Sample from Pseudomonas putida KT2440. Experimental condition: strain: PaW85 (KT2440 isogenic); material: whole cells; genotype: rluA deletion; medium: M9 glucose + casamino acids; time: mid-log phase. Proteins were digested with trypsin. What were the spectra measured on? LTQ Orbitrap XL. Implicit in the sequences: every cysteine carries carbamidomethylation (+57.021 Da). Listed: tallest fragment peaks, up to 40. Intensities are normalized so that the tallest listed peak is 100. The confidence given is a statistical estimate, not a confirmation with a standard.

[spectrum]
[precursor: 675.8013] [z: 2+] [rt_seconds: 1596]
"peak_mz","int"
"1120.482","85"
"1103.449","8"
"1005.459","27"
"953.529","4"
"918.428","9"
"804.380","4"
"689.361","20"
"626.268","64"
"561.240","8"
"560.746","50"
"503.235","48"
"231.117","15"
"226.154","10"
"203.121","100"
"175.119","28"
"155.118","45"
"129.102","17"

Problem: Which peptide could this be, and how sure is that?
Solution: VMDSNDQEKER
Probability: 0.99

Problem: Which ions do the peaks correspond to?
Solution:
175.119  y1 +R
689.361  y5
804.380  y6 +D
918.428  y7 +N
1005.459  y8 +S
503.235  y8 2+
1120.482  y9 +D
560.746  y9 2+
626.268  y10 2+ +M
231.117  b2 +VM
1103.449  y9-NH3
203.121  a2

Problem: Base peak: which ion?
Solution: The annotation at m/z 203.121 is a2, which stands for the first 2 residues (VM), charge 1+, minus CO.